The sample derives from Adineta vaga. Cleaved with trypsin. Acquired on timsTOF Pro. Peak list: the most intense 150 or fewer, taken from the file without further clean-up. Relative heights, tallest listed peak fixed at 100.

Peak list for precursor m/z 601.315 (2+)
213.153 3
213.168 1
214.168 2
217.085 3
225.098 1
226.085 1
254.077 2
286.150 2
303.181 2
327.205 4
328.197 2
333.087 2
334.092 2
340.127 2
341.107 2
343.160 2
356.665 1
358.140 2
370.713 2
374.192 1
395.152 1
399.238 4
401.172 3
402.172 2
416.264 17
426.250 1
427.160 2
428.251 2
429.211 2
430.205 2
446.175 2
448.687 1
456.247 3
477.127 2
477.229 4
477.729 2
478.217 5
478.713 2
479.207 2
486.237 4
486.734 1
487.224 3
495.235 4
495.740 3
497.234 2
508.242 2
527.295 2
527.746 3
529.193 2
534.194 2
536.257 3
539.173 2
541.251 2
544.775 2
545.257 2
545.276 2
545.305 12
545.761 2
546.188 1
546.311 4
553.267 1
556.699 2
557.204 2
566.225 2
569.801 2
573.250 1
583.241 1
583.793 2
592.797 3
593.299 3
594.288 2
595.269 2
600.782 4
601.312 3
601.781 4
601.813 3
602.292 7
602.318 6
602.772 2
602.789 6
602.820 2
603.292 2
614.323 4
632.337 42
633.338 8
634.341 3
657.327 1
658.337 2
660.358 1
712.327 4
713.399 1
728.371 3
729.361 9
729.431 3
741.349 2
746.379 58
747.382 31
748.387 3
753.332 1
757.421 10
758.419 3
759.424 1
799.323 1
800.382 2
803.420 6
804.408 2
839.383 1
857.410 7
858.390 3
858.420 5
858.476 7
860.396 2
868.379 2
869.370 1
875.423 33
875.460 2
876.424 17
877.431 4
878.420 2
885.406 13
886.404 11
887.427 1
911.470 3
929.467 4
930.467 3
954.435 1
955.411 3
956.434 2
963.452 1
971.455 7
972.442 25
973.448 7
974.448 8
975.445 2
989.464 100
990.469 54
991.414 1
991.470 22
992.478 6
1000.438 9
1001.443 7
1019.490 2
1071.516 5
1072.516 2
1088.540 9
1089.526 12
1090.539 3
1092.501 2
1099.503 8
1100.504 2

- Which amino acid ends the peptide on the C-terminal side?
  Arginine, symbol R.

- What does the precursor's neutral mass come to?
  Neutral mass = 2 × (m/z − 1.00728) = 1200.615 Da.

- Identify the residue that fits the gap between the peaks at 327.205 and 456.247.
  Delta = 129.042; match: glutamate (E) (residue mass 129.043).

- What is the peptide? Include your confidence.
  #1 LVNENSELQR - 0.99

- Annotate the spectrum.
  * 286.15 = y2-NH3
* 303.18 = y2
* 327.21 = b3
* 340.13 = int NEN-H2O
* 343.16 = int VNE
* 358.14 = int NEN
* 399.24 = y3-NH3
* 416.26 = y3
* 428.25 = a4
* 429.21 = y7-H2O²⁺
* 456.25 = b4
* 486.24 = y8-H2O²⁺
* 486.73 = y8-H2O²⁺+i
* 495.24 = y8²⁺
* 495.74 = y8²⁺+i
* 527.30 = y4-H2O
* 536.26 = y9-NH3²⁺
* 544.78 = y9²⁺
* 545.28 = y9²⁺+i
* 545.31 = y4
* 546.31 = y4+i
* 553.27 = b5-NH3
* 592.80 = p-NH3²⁺
* 593.30 = p-NH3²⁺+i
* 601.31 = p²⁺
* 601.81 = p²⁺+i
* 614.32 = y5-H2O
* 632.34 = y5
* 633.34 = y5+i
* 634.34 = y5+2i
* 657.33 = b6
* 728.37 = y6-H2O
* 729.36 = y6-NH3
* 746.38 = y6
* 747.38 = y6+i
* 748.39 = y6+2i
* 857.41 = y7-H2O
* 858.39 = y7-NH3
* 858.42 = y7-H2O+i
* 875.42 = y7
* 876.42 = y7+i
* 877.43 = y7+2i
* 971.46 = y8-H2O
* 972.44 = y8-NH3
* 973.45 = y8-NH3+i
* 974.45 = y8-NH3+2i
* 975.45 = y8-NH3+3i
* 989.46 = y8
* 990.47 = y8+i
* 991.47 = y8+2i
* 992.48 = y8+3i
* 1071.52 = y9-NH3
* 1072.52 = y9-NH3+i
* 1088.54 = y9

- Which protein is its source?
  Myosin heavy chain (EDS130_LOCUS32064, A0A815FLX4, Adineta ricciae), residues 1279 to 1288 (shared; other genes: 1).

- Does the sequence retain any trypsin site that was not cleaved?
  Zero missed sites.

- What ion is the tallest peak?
  m/z: 989.464 | Ion: y8 | Description: the last 8 residues (NENSELQR), charge 1+

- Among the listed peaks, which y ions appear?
  y2, y3, y4, y5, y6, y7, y8 and y9.